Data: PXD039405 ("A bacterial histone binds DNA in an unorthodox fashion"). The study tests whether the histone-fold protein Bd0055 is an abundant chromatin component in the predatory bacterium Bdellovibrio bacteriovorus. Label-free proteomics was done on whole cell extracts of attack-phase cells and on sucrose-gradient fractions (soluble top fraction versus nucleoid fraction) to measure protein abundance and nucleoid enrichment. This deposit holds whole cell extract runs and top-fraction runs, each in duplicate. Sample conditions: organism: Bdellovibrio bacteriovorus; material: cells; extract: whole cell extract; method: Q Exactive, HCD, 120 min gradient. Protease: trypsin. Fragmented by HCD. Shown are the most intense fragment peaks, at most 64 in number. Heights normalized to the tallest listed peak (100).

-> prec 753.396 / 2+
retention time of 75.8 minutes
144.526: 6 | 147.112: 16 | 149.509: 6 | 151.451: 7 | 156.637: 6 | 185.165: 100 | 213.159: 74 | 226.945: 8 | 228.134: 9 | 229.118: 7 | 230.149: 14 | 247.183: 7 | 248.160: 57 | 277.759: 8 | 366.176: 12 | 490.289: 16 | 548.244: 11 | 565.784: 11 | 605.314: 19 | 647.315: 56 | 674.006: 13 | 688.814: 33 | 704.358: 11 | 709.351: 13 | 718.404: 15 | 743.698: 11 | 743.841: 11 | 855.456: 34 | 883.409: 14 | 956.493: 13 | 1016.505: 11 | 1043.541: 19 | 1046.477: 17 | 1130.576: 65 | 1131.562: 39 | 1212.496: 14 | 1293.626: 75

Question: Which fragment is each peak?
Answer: 147.112 (y1); 185.165 (a2); 213.159 (b2); 229.118 (internal LD); 230.149 (y2-H2O); 248.160 (y2); 366.176 (internal HLD); 490.289 (y4); 565.784 (y10(2+)); 605.314 (y5); 647.315 (y11(2+)); 718.404 (y6); 855.456 (y7); 956.493 (y8); 1016.505 (b9); 1043.541 (y9); 1130.576 (y10); 1293.626 (y11)

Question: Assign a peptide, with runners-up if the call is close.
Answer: VLYSSTHLDLETK
Est. probability: 99%

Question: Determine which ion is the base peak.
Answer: Assignment for m/z 185.165: a2, i.e. the first 2 residues (VL), charge 1+, minus CO.